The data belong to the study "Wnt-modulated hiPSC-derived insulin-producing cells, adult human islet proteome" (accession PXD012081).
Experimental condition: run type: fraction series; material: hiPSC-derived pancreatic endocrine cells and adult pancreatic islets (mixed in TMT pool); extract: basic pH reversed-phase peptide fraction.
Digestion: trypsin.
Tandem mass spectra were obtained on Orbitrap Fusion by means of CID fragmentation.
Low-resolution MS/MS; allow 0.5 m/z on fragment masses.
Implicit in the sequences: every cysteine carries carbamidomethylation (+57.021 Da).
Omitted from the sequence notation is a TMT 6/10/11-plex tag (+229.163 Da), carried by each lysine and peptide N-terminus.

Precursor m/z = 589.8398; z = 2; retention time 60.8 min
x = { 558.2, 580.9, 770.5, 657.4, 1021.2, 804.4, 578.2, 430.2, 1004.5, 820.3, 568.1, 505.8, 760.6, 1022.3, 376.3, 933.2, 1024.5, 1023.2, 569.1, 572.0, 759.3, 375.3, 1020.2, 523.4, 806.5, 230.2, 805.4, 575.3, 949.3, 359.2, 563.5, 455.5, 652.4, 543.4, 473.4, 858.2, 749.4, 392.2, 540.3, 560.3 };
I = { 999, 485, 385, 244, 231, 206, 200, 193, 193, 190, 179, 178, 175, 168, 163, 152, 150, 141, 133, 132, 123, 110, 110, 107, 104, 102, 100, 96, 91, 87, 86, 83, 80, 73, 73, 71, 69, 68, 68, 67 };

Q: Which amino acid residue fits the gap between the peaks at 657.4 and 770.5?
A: Observed difference: 113.1. Matching residue: leucine or isoleucine (L/I). Residue mass: 113.1.

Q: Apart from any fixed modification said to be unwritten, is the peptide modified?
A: No, there is none to report.

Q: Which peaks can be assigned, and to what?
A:
749.4	y6
375.3	y6^2+
820.3	y7
359.2	b1
430.2	b2
543.4	b3
657.4	b4
770.5	b5
1004.5	b7
392.2	y3-17
580.9	precursor-18^2+

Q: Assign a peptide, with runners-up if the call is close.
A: EALNIYAR (99%)

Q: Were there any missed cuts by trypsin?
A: There are none.